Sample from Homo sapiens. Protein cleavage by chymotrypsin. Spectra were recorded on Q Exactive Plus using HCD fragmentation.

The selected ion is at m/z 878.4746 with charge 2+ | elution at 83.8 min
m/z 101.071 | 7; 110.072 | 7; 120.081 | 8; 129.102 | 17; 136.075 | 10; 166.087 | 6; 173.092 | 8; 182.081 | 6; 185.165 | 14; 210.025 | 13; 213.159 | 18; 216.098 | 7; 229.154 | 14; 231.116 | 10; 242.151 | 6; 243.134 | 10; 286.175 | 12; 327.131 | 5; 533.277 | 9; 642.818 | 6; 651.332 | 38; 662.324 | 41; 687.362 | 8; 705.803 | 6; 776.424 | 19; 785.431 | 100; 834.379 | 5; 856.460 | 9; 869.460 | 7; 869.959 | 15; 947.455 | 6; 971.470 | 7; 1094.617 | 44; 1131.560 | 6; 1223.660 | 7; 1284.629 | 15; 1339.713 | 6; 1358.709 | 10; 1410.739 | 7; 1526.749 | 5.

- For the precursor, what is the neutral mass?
  The expression (m/z − 1.00728) × 2 evaluates to 1754.935 Da.

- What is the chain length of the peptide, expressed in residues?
  A total of 15 residues.

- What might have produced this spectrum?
  IVIEPTRIGDETARW
Probability correct: 0.99

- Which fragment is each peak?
  - internal TA, 173.092
- a2, 185.165
- b2, 213.159
- internal IE, 243.134
- y4, 533.277
- y11-NH3++, 642.818
- y11++, 651.332
- y5, 662.324
- b14++, 776.424
- y7, 834.379
- parent-H2O++, 869.460
- parent-NH3++, 869.959
- y8, 947.455
- b10, 1094.617
- b11, 1223.660
- y11-NH3, 1284.629
- y13-NH3, 1526.749

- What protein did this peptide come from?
  Transmembrane protein 11, mitochondrial (TMEM11, P17152), residues 60 to 74.

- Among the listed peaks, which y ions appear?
  y4, y5, y7, y8 and y11.

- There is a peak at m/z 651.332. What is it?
  It is y11++ at m/z 651.332: the last 11 residues (PTRIGDETARW), charge 2+.

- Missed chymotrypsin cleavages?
  None present.